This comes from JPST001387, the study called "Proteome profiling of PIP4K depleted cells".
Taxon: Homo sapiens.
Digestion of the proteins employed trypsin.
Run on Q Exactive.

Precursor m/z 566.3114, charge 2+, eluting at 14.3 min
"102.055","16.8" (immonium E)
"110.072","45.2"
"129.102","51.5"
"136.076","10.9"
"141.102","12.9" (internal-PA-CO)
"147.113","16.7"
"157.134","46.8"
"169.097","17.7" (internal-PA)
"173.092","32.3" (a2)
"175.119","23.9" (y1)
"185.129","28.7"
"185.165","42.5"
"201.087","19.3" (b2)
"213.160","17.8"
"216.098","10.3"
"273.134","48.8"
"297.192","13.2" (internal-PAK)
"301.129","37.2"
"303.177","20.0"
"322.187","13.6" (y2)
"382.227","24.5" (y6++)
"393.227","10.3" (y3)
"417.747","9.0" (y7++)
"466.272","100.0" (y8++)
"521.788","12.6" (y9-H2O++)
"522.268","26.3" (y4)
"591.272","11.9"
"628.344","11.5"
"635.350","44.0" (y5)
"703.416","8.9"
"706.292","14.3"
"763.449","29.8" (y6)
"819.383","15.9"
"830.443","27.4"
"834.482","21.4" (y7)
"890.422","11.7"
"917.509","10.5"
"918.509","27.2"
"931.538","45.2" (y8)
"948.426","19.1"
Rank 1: AEPAKIEAFR
Match probability: 0.99
Alternative assignments: nothing close
PTMs: none | Elemental formula: C51H82N14O15 | Calculated monoisotopic mass: 1130.6084 Da | Precursor mass error: -0.1 ppm | Share of listed intensity explained: 47% | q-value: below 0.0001 | Protein: Phosphoglycerate kinase 1 (PGK1, P00558) | Order taken from the database: A1-E2